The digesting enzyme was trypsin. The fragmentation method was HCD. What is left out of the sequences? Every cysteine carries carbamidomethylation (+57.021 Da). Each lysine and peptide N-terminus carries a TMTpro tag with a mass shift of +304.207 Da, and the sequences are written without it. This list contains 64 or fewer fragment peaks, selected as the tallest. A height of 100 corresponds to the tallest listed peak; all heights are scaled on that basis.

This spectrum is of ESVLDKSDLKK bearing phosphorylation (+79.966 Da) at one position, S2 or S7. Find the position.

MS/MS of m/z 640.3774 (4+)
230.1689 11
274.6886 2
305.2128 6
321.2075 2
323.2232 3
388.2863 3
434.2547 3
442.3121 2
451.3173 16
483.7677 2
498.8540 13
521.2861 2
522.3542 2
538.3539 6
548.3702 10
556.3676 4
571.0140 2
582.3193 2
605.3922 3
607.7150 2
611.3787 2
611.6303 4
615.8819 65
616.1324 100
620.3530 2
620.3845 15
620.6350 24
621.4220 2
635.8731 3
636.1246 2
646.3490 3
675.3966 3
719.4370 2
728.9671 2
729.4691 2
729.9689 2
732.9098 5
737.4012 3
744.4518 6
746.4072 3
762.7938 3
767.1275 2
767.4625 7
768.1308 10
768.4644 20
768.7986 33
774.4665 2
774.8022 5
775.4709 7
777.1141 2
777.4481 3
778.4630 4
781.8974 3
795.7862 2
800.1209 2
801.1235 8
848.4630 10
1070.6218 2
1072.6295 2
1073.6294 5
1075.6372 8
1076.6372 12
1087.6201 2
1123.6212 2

The modification is assigned to S7: ESVLDKS(ph)DLKK. The assignment to S7 agrees with y6+++ at 571.0140, b3 at 620.3530 and b5 at 848.4630, while the assignment to S2 does not.

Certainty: secure
Peaks accounted for:
305.2128  cleaved tag
434.2547  b1
442.3121  y2++
451.3173  y1
498.8540  y3++
521.2861  b2
556.3676  y4++
571.0140  y6+++
615.8819  prec-H3PO4++++
616.1324  prec-H3PO4++++ M+1
620.3530  b3
635.8731  prec-H2O++++
636.1246  prec-NH3++++
675.3966  b7-H3PO4++
732.9098  b8-H3PO4++
781.8974  b8++
848.4630  b5